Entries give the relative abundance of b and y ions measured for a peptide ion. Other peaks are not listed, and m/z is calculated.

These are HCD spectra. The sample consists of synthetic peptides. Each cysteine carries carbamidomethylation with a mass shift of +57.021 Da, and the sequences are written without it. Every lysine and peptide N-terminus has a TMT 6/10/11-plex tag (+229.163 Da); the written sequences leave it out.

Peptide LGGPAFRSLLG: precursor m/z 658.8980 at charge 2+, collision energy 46
625.387:100 = b5
457.297:75 = b3
343.254:32 = b1
974.542:25 = y10
400.276:24 = b2
772.456:22 = b6
464.782:15 = b7²⁺
189.123:12 = y2
554.350:11 = b4
860.499:8 = y8
917.520:8 = y9
545.341:7 = y5
508.298:5 = b8²⁺
692.409:5 = y6
459.264:3 = y9²⁺
763.446:2 = y7
564.840:1 = b9²⁺

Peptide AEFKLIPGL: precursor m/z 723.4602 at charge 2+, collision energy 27
580.876:100 = b6²⁺
286.176:11 = y3
524.334:8 = b5²⁺
657.913:2 = b8²⁺
430.250:1 = b2
467.792:1 = b4²⁺
629.402:1 = b7²⁺
1160.744:1 = b6

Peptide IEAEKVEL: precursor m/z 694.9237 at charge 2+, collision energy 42
472.297:100 = b2
672.377:87 = b4
343.254:81 = b1
515.321:81 = b5²⁺
543.334:51 = b3
1046.593:37 = y7
629.376:31 = b7²⁺
717.471:31 = y4
917.551:30 = y6
846.513:26 = y5
564.855:23 = b6²⁺

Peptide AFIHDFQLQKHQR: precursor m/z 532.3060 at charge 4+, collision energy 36
561.360:100 = b3
714.899:92 = y9²⁺
657.386:84 = y8²⁺
448.276:70 = b2
407.226:62 = b5²⁺
175.119:38 = y1
349.713:30 = b4²⁺
583.851:29 = y7²⁺
519.822:28 = y6²⁺
522.621:21 = y10³⁺
301.207:16 = b1
783.429:13 = y10²⁺
463.280:12 = y5²⁺
698.419:11 = b4
544.790:10 = b7²⁺
303.178:7 = y2
440.236:6 = y3
480.761:6 = b6²⁺
399.251:5 = y4²⁺
651.368:5 = b12³⁺
813.446:5 = b5
609.339:4 = y12³⁺
562.996:3 = b10³⁺
608.682:3 = b11³⁺
925.553:3 = y5
1038.637:2 = y6
346.884:1 = y6³⁺
438.593:1 = y8³⁺

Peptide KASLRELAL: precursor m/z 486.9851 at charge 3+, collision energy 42
373.252:100 = b3²⁺
429.794:73 = b4²⁺
132.102:70 = y1
203.139:48 = y2
872.520:39 = y8
572.366:30 = b6²⁺
294.218:21 = b1²⁺
329.736:21 = b2²⁺
601.367:15 = y5
628.908:15 = b7²⁺
801.483:15 = y7
714.451:9 = y6
507.845:6 = b5²⁺

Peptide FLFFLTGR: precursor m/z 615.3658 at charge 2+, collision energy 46
637.391:100 = b3
490.323:94 = b2
377.239:76 = b1
175.119:56 = y1
784.460:34 = b4
333.188:20 = y3
232.140:17 = y2
740.409:13 = y6
593.341:12 = y5
853.493:12 = y7
446.272:10 = y4
897.544:3 = b5

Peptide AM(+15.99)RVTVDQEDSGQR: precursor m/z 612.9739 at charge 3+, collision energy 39
447.231:100 = y4
819.359:41 = y7
175.119:29 = y1
509.781:27 = b7²⁺
448.243:18 = b2
695.845:18 = b10²⁺
562.258:16 = y5
934.386:12 = y8
691.301:11 = y6
695.339:9 = y12²⁺
301.207:5 = b1
302.676:5 = b3²⁺
360.199:5 = y3
1033.454:5 = y9
303.178:4 = y2
573.811:4 = b8²⁺
638.332:4 = b9²⁺
767.872:4 = b12²⁺
1134.502:4 = y10
402.734:2 = b5²⁺
831.901:2 = b13²⁺
1233.571:2 = y11

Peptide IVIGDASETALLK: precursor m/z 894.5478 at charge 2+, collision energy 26
727.455:100 = b5
343.254:87 = b1
442.323:79 = b2
555.407:77 = b3
1061.640:75 = y8
376.276:73 = y1
885.524:73 = b7
1233.689:55 = y10
1445.841:41 = y12
1346.773:40 = y11
489.360:37 = y2
990.603:31 = y7
602.444:23 = y3
774.529:23 = y5
1412.820:21 = b12
798.492:20 = b6
1299.736:19 = b11
1014.567:18 = b8
612.428:17 = b4
1186.652:16 = b10
673.481:15 = y4
1176.667:13 = y9
903.571:10 = y6
1115.615:9 = b9
723.424:3 = y12²⁺

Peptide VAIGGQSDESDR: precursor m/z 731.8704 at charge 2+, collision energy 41
175.119:100 = y1
400.276:81 = b2
329.239:70 = b1
506.221:68 = y4
513.360:33 = b3
1134.502:31 = y11
377.178:30 = y3
950.381:24 = y9
570.381:19 = b4
627.403:16 = b5
957.520:16 = b8
1063.465:13 = y10
755.461:12 = b6
708.279:7 = y6
893.360:7 = y8
290.146:6 = y2
621.247:6 = y5
842.493:3 = b7
1086.563:3 = b9
836.338:2 = y7

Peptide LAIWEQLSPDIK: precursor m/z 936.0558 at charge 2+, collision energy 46
414.291:100 = b2
343.254:73 = b1
527.375:40 = b3
489.360:33 = y2
376.276:27 = y1
701.440:12 = y4
842.497:11 = b5
713.455:10 = b4
970.556:5 = b6
788.472:4 = y5
604.387:3 = y3
901.556:1 = y6

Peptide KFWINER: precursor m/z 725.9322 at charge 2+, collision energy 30
175.119:100 = y1
1276.745:84 = b6
638.876:44 = b6²⁺
587.428:31 = b1
864.436:30 = y6
574.355:15 = b5²⁺
1147.703:15 = b5
734.497:14 = b2
517.334:13 = b4²⁺
418.204:12 = y3
920.576:10 = b3
304.162:8 = y2
531.289:7 = y4

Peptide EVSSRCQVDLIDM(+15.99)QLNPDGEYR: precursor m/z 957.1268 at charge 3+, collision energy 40
645.819:100 = b9²⁺
524.246:87 = y4
816.417:54 = b12²⁺
338.182:49 = y2
175.119:32 = y1
702.361:21 = b10²⁺
736.326:19 = y6
359.213:18 = b1
1290.631:15 = b9
758.903:10 = b11²⁺
850.369:10 = y7
963.453:10 = y8
394.727:9 = b5²⁺
458.281:9 = b2
545.313:9 = b3
538.771:8 = b7²⁺
588.306:8 = b8²⁺
632.345:7 = b4
889.934:6 = b13²⁺
1076.536:4 = b7
1091.512:4 = y9
474.742:3 = b6²⁺
788.446:3 = b5

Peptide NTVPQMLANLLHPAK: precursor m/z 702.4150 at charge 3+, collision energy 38
544.366:100 = y3
376.276:23 = y1
769.441:20 = b5
900.481:16 = b6
447.313:15 = y2
681.424:15 = y4
341.216:12 = y4²⁺
445.261:9 = b2
272.686:8 = y3²⁺
781.458:7 = y12²⁺
794.509:6 = y5
1198.645:6 = b9
1311.729:6 = b10
1013.565:4 = b7
344.213:3 = b1
1084.602:3 = b8
1424.813:3 = b11
511.321:2 = y7²⁺
865.485:1 = b14²⁺